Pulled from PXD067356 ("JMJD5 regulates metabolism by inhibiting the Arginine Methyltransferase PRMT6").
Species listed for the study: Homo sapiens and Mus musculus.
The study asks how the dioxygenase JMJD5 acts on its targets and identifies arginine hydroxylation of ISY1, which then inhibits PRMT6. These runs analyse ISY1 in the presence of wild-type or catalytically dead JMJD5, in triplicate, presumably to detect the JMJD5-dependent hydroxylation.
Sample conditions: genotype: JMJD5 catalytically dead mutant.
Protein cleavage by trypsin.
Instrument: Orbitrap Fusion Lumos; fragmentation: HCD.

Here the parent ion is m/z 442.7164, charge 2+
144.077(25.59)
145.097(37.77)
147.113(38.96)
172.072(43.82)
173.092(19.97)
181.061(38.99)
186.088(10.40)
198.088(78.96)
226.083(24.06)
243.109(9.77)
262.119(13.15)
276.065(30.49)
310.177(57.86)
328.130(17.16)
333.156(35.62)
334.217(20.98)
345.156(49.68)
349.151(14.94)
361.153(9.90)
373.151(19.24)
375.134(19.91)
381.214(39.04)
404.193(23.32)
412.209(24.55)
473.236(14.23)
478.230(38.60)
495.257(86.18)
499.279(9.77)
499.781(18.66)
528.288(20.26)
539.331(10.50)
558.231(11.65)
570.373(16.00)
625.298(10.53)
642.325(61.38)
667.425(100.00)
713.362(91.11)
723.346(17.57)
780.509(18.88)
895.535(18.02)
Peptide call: [Carbamyl]-QAFNAYK
ID confidence: good, 85%
Formula: C40H57N11O12
Precursor error: -0.6 ppm
Bond coverage: 6 of 6
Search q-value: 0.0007
Order taken from the database: none
Peak annotations: 713.362 (y6), 495.257 (y4), 642.325 (y5), 310.177 (y2), 172.072 (b1), 381.214 (y3), 147.113 (y1), 478.230 (y4-NH3), 333.156 (internal AFN), 144.077 (a1), 226.083 (b2-NH3), 404.193 (internal AFNA), 373.151 (b3-NH3), 349.151 (internal NAY), 262.119 (internal FN), 558.231 (b5-NH3), 625.298 (y5-NH3), 186.088 (internal NA), 243.109 (b2)